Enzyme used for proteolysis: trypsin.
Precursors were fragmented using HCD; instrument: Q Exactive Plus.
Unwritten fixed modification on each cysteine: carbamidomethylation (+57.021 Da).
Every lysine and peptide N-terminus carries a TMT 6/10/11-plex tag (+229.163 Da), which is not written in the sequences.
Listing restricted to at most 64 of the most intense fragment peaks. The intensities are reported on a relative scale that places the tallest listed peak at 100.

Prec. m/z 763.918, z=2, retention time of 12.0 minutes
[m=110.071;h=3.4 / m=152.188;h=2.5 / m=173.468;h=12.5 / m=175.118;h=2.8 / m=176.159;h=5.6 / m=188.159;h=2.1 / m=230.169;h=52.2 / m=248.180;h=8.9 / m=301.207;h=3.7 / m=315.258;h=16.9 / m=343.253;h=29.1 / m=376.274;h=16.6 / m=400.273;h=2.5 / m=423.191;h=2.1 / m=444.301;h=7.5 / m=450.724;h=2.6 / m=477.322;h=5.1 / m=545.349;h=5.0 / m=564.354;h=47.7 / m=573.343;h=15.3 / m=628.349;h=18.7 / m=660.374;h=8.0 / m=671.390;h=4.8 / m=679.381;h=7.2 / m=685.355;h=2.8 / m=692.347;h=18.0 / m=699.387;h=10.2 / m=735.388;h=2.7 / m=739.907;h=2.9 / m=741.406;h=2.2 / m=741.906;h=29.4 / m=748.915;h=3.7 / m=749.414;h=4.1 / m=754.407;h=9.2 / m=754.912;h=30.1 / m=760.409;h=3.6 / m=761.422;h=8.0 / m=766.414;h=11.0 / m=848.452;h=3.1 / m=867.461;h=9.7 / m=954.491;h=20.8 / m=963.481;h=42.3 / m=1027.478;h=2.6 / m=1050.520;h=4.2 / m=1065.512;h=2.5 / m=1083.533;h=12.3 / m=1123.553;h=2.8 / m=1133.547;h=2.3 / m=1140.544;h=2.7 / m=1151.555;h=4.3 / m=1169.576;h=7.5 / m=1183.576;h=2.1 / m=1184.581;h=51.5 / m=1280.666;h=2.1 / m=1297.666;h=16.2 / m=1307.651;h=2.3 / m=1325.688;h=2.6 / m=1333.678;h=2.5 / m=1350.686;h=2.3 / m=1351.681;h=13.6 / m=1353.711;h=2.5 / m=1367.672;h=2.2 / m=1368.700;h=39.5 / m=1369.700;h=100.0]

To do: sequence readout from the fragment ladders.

Neutral precursor mass: 1525.821 Da, from m/z 763.918 at charge 2+.

Take water plus a proton (19.018) as the start and read the y series from the C-terminus:
y1 376.274: +357.256 = K(+229.16)
y2 477.322: +101.048 = T
y3 564.354: +87.032 = S
y4 679.381: +115.027 = D
y5 766.414: +87.033 = S
y6 867.461: +101.047 = T
y7 954.491: +87.030 = S
y8 1083.533: +129.042 = E
y9 1184.581: +101.048 = T
End of the y ladder to MH+: 342.25 = L/I with the terminal +229.16

Starting from a proton (1.007), the b series reads from the N-terminus:
b1 343.253: +342.246 = L/I with the terminal +229.16
b2 444.301: +101.048 = T
b3 573.343: +129.042 = E
b4 660.374: +87.031 = S
b5 761.422: +101.048 = T
b6 848.452: +87.030 = S
b7 963.481: +115.029 = D
b8 1050.520: +87.039 = S
b9 1151.555: +101.035 = T
Step from the final b ion to the whole peptide (MH+ - H2O): 357.26 = K(+229.16)

The peptide comes out as ITESTSDSTK, calculated mass 1525.824 Da. Caveat: nothing in these steps tells L from I.

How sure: confident, 99%
What each peak is:
m/z 230.17: intact tag
m/z 315.26: a1
m/z 343.25: b1
m/z 376.27: y1
m/z 444.30: b2
m/z 477.32: y2
m/z 545.35: a3
m/z 564.35: y3
m/z 573.34: b3
m/z 660.37: b4
m/z 679.38: y4
m/z 754.91: prec-H2O++
m/z 761.42: b5
m/z 766.41: y5
m/z 848.45: b6
m/z 867.46: y6
m/z 954.49: y7
m/z 963.48: b7
m/z 1050.52: b8
m/z 1083.53: y8
m/z 1133.55: b9-H2O
m/z 1151.56: b9
m/z 1184.58: y9